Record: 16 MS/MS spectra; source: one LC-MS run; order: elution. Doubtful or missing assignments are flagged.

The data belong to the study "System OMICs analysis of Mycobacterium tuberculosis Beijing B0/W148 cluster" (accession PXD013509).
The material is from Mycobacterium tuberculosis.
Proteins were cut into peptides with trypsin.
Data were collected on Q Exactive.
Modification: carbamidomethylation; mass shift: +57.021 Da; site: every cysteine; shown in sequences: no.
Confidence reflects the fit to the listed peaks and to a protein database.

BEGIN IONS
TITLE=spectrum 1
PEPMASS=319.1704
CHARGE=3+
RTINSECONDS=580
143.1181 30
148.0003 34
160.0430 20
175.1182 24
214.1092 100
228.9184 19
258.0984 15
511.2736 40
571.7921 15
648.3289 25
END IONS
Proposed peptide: AVHHAQHR, probability 90%
Protein: Acyl-CoA dehydrogenase (fadE8, A0A655AFW7); Precursor neutral mass: 954.489 Da
Annotated peaks:
mz,ion
511.27,y4+
143.12,a2+
648.33,y5+
175.12,y1+

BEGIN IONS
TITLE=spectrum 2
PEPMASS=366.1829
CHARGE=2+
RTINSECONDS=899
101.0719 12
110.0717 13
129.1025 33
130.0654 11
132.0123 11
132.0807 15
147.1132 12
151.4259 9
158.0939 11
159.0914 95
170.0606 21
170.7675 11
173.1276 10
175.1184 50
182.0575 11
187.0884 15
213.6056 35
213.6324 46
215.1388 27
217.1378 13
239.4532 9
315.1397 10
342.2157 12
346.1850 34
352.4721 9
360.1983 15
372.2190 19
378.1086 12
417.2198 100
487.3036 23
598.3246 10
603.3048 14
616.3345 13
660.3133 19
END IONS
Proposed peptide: AGWAGNR, probability 99%
Protein: Chaperone protein DnaJ 1 (dnaJ1, P9WNV9); Precursor neutral mass: 730.351 Da
Annotated peaks:
mz,ion
417.22,y4+
159.09,W immonium
175.12,y1+
346.19,y3+
660.31,y6+
603.30,y5+
101.07,a2+
158.09,y1-NH3+
315.14,b3+

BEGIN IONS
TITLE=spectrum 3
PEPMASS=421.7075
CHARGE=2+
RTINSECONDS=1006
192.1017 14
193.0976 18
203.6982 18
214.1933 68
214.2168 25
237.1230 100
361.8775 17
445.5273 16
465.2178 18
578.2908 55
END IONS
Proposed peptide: TYICSAK, probability 90%
Protein: Phosphoenolpyruvate carboxykinase [GTP] (pckG, P9WIH3); Precursor neutral mass: 841.400 Da
Annotated peaks:
mz,ion
237.12,a2+
578.29,y5+
465.22,y4+

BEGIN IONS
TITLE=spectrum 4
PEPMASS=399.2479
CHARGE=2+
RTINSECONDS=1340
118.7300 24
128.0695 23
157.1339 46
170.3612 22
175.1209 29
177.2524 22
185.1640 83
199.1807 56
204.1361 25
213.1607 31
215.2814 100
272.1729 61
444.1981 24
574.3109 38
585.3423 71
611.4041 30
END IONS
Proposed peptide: VLLAEPR, probability 90%
Protein: 4-hydroxy-3-methylbut-2-enyl diphosphate reductase 2 (ispH2, P9WKG1); Precursor neutral mass: 796.481 Da
Annotated peaks:
mz,ion
185.16,a2+
585.34,y5+
272.17,y2+
213.16,b2+
175.12,y1+

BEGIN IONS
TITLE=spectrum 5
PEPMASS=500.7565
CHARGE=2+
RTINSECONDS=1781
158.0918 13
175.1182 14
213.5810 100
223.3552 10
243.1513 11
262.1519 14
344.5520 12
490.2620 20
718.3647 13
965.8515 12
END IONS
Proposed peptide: AGGPDILDSR, probability 90%
Protein: Methyl-branched alkylpyrone synthesis polyketide synthase-like Pks11 (pks11, P9WPF3); Precursor neutral mass: 999.498 Da
Annotated peaks:
mz,ion
490.26,y4+
262.15,y2+
175.12,y1+
718.36,y6+
158.09,a3+

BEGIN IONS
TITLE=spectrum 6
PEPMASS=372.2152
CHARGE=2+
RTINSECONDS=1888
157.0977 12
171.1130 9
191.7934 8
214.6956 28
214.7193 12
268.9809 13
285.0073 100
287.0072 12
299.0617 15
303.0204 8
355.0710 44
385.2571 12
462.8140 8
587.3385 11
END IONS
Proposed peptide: GVAMPLR, probability 80%
Precursor neutral mass: 742.416 Da
Annotated peaks:
mz,ion
385.26,y3+
157.10,b2+
587.34,y5+

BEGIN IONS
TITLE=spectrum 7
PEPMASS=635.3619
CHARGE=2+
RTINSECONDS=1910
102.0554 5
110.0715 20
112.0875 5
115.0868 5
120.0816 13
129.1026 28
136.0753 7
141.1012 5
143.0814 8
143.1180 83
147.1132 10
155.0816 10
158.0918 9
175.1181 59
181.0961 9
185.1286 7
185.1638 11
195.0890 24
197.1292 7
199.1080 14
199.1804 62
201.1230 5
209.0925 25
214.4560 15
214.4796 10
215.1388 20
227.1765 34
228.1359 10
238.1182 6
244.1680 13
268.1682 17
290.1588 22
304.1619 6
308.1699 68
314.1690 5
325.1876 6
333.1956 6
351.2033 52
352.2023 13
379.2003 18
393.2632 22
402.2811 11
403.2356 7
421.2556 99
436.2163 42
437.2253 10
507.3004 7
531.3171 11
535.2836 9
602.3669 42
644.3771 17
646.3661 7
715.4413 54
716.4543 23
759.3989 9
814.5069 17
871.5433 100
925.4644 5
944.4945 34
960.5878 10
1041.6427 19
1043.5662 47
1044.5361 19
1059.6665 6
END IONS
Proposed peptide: IIVGQDQLVER, probability 99%
Protein: Chaperone MoxR1 (moxR1, Q79FN7); Precursor neutral mass: 1268.709 Da
Annotated peaks:
mz,ion
199.18,a2+
175.12,y1+
1043.57,y9+
944.49,y8+
227.18,b2+
644.38,y5+
759.40,y6+
158.09,y1-NH3+
403.24,y3+
304.16,y2+
102.06,E immonium
112.09,R-NH3 immonium

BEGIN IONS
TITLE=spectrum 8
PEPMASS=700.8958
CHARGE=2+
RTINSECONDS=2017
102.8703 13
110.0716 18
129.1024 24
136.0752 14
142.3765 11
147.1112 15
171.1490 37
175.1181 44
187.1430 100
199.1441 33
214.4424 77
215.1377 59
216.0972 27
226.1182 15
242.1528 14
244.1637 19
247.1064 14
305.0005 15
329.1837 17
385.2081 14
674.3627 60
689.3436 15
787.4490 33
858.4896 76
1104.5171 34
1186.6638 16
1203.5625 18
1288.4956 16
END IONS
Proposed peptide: TITNLAITAQQAR, probability 90%
Precursor neutral mass: 1399.777 Da
Annotated peaks:
mz,ion
187.14,a2+
858.49,y8+
674.36,y6+
215.14,b2+
175.12,y1+
787.45,y7+
329.18,internal-ITN
1186.66,y11+

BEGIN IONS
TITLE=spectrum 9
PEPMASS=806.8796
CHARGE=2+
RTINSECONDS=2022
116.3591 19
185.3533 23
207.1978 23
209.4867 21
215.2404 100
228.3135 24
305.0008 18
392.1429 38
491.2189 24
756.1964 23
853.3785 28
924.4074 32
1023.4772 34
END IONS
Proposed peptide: EFDVVVAGGQESM(+15.99)TK, probability 90%
Protein: Probable acetyl-CoA acetyltransferase (fadA4, P9WG69); Precursor neutral mass: 1611.745 Da
Annotated peaks:
mz,ion
392.14,b3+
1023.48,y10+
924.41,y9+
853.38,y8+
491.22,b4+

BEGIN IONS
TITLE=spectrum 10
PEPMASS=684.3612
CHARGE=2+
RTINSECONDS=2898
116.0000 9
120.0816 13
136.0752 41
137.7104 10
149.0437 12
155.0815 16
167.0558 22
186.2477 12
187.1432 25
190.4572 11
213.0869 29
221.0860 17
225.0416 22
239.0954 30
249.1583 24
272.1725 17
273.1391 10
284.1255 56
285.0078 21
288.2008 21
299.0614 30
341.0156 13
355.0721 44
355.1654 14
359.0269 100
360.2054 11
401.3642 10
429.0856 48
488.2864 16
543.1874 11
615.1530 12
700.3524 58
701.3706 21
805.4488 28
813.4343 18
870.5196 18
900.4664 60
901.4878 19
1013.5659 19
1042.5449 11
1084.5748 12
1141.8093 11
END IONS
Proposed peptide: APDALSLPDAELR, probability 99%
Protein: Arginine--tRNA ligase (argS, P9WFW5); Precursor neutral mass: 1366.708 Da
Annotated peaks:
mz,ion
900.47,y8+
700.35,y6+
284.13,b3+
288.20,y2+
1013.57,y9+
813.43,y7+
488.29,y4+
355.17,b4+

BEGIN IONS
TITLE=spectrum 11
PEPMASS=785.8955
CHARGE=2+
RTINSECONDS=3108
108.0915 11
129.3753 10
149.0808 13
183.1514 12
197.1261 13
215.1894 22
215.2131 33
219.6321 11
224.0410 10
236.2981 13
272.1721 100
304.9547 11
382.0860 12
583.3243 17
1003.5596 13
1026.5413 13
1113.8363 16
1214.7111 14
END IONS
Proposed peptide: SAGLSESGWIPVDPR, probability 60%
Precursor neutral mass: 1569.776 Da
Annotated peaks:
mz,ion
272.17,y2+
583.32,y5+
1026.54,y9+

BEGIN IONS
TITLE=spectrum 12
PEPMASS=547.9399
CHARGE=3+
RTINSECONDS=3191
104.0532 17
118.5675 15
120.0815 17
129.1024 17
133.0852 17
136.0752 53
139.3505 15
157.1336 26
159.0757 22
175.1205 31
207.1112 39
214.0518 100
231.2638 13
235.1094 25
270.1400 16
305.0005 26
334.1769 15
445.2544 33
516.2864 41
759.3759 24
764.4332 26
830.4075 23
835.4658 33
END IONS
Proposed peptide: AYLYGLMAGGEAGVNR, probability 90%
Protein: Putative L-lactate dehydrogenase (lldD, P9WND5); Precursor neutral mass: 1640.798 Da
Annotated peaks:
mz,ion
136.08,Y immonium
516.29,y5+
207.11,a2+
445.25,y4+
175.12,y1+
235.11,b2+
759.38,y8+
830.41,y9+
104.05,M immonium
334.18,internal-LYG

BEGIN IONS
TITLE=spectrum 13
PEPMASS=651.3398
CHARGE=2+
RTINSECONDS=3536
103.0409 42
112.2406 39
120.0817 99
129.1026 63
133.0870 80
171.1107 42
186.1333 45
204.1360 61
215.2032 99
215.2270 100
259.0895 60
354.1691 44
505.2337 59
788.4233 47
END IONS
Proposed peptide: EELAALGIWDGK, probability 90%
Protein: NADH-quinone oxidoreductase subunit G (nuoG, P9WIV9); Precursor neutral mass: 1300.665 Da
Annotated peaks:
mz,ion
129.10,y1-H2O+
204.14,y2+
259.09,b2+
505.23,y4+
788.42,y7+
354.17,b3-H2O+

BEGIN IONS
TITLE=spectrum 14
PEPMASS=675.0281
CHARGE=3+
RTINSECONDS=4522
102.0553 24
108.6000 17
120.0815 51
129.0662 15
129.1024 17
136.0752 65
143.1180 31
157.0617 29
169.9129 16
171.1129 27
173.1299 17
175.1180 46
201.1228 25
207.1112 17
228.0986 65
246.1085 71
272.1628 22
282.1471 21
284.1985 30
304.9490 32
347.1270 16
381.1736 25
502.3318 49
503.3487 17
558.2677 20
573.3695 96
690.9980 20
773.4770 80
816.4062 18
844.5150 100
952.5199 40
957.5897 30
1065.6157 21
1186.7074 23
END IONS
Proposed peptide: SSAYPTTEQTLASIATLLR, probability 90%
Protein: Possible Mce-family lipoprotein LprK (Mce-family lipoprotein Mce1E) (lprK, O07417); Precursor neutral mass: 2022.062 Da
Annotated peaks:
mz,ion
844.52,y8+
573.37,y5+
773.48,y7+
246.11,b3+
136.08,Y immonium
228.10,b3-H2O+
502.33,y4+
175.12,y1+
157.06,b2-H2O+
201.12,internal-SI
102.06,E immonium
1186.71,y11+

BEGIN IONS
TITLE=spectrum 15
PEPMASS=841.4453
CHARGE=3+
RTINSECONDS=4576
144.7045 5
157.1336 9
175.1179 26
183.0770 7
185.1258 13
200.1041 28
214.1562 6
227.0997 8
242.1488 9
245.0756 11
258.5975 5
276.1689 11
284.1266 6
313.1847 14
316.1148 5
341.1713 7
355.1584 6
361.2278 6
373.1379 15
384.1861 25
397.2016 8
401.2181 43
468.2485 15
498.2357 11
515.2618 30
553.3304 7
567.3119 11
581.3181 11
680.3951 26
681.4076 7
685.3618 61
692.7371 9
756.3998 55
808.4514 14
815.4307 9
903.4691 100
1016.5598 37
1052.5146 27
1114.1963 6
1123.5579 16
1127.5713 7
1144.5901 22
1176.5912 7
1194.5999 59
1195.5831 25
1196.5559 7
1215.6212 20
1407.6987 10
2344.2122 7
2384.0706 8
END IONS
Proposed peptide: LPADALVGAEDAAIAQLFAGLNPER, probability 99%
Protein: Acyl-CoA dehydrogenase FadE12 (fadE12, P9WQG3); Precursor neutral mass: 2521.314 Da
Annotated peaks:
mz,ion
903.47,y8+
685.36,y6+
1194.60,b13+
756.40,y7+
401.22,y3+
1016.56,y9+
515.26,y4+
200.10,internal-AQ
1052.51,b11+
680.40,b7+
175.12,y1+
384.19,y3-NH3+
1144.59,y10+
1123.56,b12+
468.25,b5+
808.45,b9+
313.18,internal-IAQ
498.24,y4-NH3+
567.31,internal-PADALV
245.08,internal-ED
581.32,b6+
242.15,internal-QL
397.20,b4+
227.10,internal-PE
553.33,a6+
1127.57,y10-NH3+
1176.59,b13-H2O+
355.16,internal-PADA
214.16,internal-QL-CO
316.11,internal-AED

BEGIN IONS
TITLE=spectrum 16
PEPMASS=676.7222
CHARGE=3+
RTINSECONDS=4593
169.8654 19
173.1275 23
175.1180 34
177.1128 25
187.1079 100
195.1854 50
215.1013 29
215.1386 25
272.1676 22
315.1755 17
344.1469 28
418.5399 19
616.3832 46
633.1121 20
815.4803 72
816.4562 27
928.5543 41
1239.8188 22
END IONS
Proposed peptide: DVELFALAQLIGAAGTLVAR, probability 90%
Precursor neutral mass: 2027.145 Da
Annotated peaks:
mz,ion
187.11,a2+
815.48,y9+
616.38,y6+
928.55,y10+
175.12,y1+
215.10,b2+
344.15,b3+
215.14,internal-TL